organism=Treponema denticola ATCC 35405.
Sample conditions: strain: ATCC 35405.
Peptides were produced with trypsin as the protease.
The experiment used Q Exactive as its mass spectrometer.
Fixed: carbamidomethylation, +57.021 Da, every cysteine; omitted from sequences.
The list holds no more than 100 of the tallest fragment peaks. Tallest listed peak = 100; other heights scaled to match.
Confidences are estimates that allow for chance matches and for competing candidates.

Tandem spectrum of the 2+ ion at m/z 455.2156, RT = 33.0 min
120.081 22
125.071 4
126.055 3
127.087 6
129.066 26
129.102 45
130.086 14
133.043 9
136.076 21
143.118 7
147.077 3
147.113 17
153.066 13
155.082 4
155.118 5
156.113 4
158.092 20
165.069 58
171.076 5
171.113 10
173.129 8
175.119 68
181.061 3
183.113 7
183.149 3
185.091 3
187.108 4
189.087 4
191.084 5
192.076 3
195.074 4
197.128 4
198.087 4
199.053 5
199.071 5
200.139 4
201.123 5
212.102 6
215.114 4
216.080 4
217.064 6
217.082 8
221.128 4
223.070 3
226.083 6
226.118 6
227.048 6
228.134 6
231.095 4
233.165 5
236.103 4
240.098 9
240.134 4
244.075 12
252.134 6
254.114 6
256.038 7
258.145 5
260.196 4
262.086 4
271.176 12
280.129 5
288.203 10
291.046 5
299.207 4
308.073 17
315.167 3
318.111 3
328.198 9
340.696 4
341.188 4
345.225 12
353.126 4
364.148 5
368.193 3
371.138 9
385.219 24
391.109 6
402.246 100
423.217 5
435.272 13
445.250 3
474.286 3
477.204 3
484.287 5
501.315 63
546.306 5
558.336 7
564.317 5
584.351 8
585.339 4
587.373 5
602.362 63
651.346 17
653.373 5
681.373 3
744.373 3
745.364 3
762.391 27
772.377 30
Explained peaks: 175.119: y_1 +R, 288.203: y_2 +I, 345.225: y_3 +G, 402.246: y_4 +G, 501.315: y_5 +V, 602.362: y_6 +T, 762.391: y_7 +C, 308.073: b_2 +M[+15.9949]C, 158.092: y_1-NH3, 271.176: y_2-NH3, 328.198: y_3-NH3, 385.219: y_4-NH3, 484.287: y_5-NH3, 584.351: y_6-H2O, 585.339: y_6-NH3, 745.364: y_7-NH3, 244.075: b_2-CH4SO, 391.109: b_3-H2O, 423.217: parent-CH4SO++, 143.118: internal-GI-CO, 171.113: internal-GI, 173.129: internal-TV-CO, 183.113: internal-TV-H2O, 201.123: internal-TV, 228.134: internal-GGI, 240.134: internal-TVG-H2O, 258.145: internal-TVG, 262.086: internal-CT, 315.167: internal-TVGG, 133.043: imm(C(cam))
Peptide matches: {"M[+15.9949]CTVGGIR": "99%"}
Modifications: oxidation on M1; Elemental formula: C35H64N12O12S2; Monoisotopic mass: 908.4208 Da; Mass error: -4.6 ppm; Taxon: Treponema denticola; Precursor neutral mass: 908.417 Da; Stretches of unproven order: none